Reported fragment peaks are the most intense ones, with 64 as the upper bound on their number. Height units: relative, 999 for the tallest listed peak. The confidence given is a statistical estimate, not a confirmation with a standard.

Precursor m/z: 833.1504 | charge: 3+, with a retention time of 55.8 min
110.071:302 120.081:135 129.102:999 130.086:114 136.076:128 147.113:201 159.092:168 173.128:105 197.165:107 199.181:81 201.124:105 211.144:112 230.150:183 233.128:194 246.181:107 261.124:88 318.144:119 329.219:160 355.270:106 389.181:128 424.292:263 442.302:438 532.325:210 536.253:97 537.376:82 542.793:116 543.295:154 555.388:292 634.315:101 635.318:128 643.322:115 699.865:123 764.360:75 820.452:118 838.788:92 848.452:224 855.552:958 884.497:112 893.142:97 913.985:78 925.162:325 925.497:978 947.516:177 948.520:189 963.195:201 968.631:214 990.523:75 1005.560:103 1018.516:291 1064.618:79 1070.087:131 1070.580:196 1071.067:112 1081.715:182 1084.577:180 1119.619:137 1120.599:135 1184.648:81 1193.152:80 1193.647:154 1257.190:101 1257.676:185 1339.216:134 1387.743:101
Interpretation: ARIVASPGCYPTSILLPLIPLFR
Certainty: 0.60
Neutral mass: 2496.429 Da
Fragment ions:
110.071 302 unassigned
120.081 135 immonium F
129.102 999 unassigned
130.086 114 unassigned
136.076 128 immonium Y
147.113 201 unassigned
159.092 168 unassigned
173.128 105 unassigned
197.165 107 unassigned
199.181 81 unassigned
201.124 105 unassigned
211.144 112 unassigned
230.150 183 unassigned
233.128 194 unassigned
246.181 107 unassigned
261.124 88 unassigned
318.144 119 unassigned
329.219 160 unassigned
355.270 106 unassigned
389.181 128 unassigned
424.292 263 unassigned
442.302 438 unassigned
532.325 210 y4
536.253 97 unassigned
537.376 82 unassigned
542.793 116 unassigned
543.295 154 unassigned
555.388 292 unassigned
634.315 101 unassigned
635.318 128 unassigned
643.322 115 b13-H2O++
699.865 123 b14-H2O++
764.360 75 unassigned
820.452 118 unassigned
838.788 92 unassigned
848.452 224 unassigned
855.552 958 y7
884.497 112 unassigned
893.142 97 unassigned
913.985 78 unassigned
925.162 325 unassigned
925.497 978 unassigned
947.516 177 unassigned
948.520 189 unassigned
963.195 201 unassigned
968.631 214 y8
990.523 75 a10
1005.560 103 unassigned
1018.516 291 b10
1064.618 79 unassigned
1070.087 131 unassigned
1070.580 196 unassigned
1071.067 112 unassigned
1081.715 182 y9
1084.577 180 unassigned
1119.619 137 unassigned
1120.599 135 unassigned
1184.648 81 unassigned
1193.152 80 unassigned
1193.647 154 unassigned
1257.190 101 unassigned
1257.676 185 unassigned
1339.216 134 unassigned
1387.743 101 unassigned

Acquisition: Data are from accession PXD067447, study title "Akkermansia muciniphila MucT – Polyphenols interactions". Taxonomy: Akkermansia muciniphila ATCC BAA-835. Recorded for this sample: strain: MucT (ATCC BAA-835); material: cells; medium: basal medium; treatment: vehicle control; time: 21 h. The peptides come from proteins digested with trypsin. Mass spectrometer: Orbitrap Exploris 480. Fragmentation method: HCD.